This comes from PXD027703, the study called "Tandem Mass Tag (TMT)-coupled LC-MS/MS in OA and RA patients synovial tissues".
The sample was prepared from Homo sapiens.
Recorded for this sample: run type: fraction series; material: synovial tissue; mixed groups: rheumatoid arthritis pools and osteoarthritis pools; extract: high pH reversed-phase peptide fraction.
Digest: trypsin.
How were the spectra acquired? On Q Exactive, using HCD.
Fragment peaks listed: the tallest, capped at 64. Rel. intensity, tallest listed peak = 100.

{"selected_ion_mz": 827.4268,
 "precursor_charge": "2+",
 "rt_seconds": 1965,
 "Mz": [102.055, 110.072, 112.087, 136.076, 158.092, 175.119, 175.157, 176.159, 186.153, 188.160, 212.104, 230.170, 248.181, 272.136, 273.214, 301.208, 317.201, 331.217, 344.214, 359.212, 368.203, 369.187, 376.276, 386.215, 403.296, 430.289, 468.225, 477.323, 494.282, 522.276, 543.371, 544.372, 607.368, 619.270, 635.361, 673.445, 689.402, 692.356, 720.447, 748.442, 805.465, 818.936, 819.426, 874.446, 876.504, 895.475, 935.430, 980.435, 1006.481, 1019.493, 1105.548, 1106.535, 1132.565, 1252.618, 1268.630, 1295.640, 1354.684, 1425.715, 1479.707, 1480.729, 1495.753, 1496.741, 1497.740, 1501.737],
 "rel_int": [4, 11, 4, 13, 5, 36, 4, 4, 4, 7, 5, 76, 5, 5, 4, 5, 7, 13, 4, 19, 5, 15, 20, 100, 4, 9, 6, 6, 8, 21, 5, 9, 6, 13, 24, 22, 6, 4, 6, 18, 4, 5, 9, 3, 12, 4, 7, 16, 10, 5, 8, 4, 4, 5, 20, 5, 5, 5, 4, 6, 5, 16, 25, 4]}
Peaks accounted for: {"y3": 386.22, "cleaved tag": 230.17, "y1": 175.12, "b3": 635.36, "b2": 522.28, "b8": 1268.63, "b1": 359.21, "b4": 748.44, "y3-NH3": 369.19, "imm. Y": 136.08, "a1": 331.22, "b5": 876.50, "a2": 494.28, "a4": 720.45, "a3": 607.37, "y10": 1295.64, "y1-NH3": 158.09, "y2-NH3": 272.14, "int PN": 212.10, "y8": 1019.49, "y3-H2O": 368.20, "imm. R-NH3": 112.09, "y9": 1132.57, "imm. E": 102.06}
Leading candidate: [TMT6plex]-EYLLQYNDPNR 99%
PTMs: a TMT 6/10/11-plex tag on the N-terminus | Elemental formula: C71[13C]4H113N18[15N]O23 | Precursor error: +1.8 ppm | Matched intensity: 58% | Stretches of unproven order: Y6-D8, P9-N10